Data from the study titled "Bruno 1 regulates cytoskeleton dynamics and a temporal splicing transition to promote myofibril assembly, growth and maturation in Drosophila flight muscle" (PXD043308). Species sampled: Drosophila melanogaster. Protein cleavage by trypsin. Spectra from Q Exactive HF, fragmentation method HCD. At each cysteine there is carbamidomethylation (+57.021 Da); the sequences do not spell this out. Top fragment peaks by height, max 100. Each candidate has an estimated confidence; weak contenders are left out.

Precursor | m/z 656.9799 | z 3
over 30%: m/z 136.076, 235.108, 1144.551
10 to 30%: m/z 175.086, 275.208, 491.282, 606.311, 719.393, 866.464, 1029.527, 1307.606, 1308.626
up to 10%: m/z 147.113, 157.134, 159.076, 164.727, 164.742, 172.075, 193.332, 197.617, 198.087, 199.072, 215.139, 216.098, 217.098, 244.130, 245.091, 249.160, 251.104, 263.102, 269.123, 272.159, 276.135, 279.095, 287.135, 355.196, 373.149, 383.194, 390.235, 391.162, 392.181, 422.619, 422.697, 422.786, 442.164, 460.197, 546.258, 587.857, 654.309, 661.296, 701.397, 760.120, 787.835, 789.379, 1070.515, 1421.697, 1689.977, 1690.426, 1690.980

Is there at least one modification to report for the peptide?
The answer is no.

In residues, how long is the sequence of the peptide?
Residue count: 16.

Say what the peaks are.
147.113 y1 +K; 275.208 y2 +K; 390.235 y3 +D; 491.282 y4 +T; 606.311 y5 +D; 719.393 y6 +I; 866.464 y7 +F; 1029.527 y8 +Y; 1144.551 y9 +D; 1307.606 y10 +Y; 654.309 y10^2; 263.102 b2 +DF; 391.162 b3 +Q; 245.091 b2-H2O; 373.149 b3-H2O; 235.108 a2; 159.076 SA internal; 198.087 QS-H2O internal; 216.098 QS internal; 244.130 DK internal; 251.104 YD-CO internal; 269.123 QSA-H2O internal; 272.159 SAL internal; 276.135 FQ internal; 279.095 YD internal; 287.135 QSA internal; 392.181 LYD internal; 442.164 YDY internal; 136.076 immonium Y

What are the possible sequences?
DFQSALYDYFIDTDKK - 99%